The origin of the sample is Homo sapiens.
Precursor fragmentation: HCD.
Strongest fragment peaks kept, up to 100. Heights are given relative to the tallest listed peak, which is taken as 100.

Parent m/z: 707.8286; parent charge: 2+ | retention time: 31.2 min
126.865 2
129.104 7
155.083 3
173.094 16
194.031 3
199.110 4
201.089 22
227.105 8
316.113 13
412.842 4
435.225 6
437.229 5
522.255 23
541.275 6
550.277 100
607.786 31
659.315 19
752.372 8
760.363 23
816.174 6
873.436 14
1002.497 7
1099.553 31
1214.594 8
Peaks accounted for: 550.277: y10^2, 1099.553: y10, 607.786: y11^2, 522.255: y5, 760.363: y7, 201.089: b2, 659.315: y6, 173.094: a2, 873.436: y8, 316.113: b3, 1214.594: y11, 227.105: int PE, 1002.497: y9, 129.104: y1-H2O, 541.275: y10-H2O^2, 435.225: y4, 437.229: y8^2, 199.110: int PE-CO
Likeliest peptide: AEDPELTHSSSNK, 99%
Molecular formula: C57H91N17O25
Monoisotopic mass: 1413.6372 Da
Precursor error: +3.8 ppm
Share of listed intensity explained: 93%
Bonds covered: 8 of 12
Precursor neutral mass: 1413.643 Da